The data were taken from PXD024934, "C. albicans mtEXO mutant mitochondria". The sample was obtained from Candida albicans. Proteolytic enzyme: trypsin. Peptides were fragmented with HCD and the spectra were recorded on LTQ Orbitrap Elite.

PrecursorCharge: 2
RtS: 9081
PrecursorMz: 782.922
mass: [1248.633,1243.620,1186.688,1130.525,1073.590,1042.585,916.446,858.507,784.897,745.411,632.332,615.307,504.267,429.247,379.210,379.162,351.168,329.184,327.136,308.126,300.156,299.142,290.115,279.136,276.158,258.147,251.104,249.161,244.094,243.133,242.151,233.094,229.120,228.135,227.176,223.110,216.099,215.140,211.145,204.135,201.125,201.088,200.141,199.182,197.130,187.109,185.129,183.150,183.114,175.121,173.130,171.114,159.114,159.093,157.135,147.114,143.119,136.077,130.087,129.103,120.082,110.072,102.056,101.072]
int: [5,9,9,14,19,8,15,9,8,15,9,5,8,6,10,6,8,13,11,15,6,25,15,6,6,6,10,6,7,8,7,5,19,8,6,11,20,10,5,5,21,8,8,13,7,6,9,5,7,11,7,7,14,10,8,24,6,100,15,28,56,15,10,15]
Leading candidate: YSGALSQILQDLEK
Conf.: very high
Chemical formula: C69H113N17O24; Matched intensity: 48%; Backbone bonds with an ion: 10 of 13; Observed mass: 1563.829 Da; Stretches of unproven order: Y1-S2, S6-Q7, D11-L12
Peak identities:
m/z 101.072: immonium Q
m/z 102.056: immonium E
m/z 129.103: y1-H2O
m/z 130.087: y1-NH3
m/z 136.077: immonium Y
m/z 147.114: y1
m/z 216.099: internal-SGA
m/z 223.110: a2
m/z 233.094: b2-H2O
m/z 242.151: internal-GAL
m/z 251.104: b2
m/z 258.147: y2-H2O
m/z 276.158: y2
m/z 290.115: b3-H2O
m/z 308.126: b3
m/z 329.184: internal-LSQ
m/z 351.168: a4
m/z 379.162: b4
m/z 504.267: y4
m/z 615.307: y5-NH3
m/z 632.332: y5
m/z 745.411: y6
m/z 858.507: y7
m/z 1073.590: y9
m/z 1186.688: y10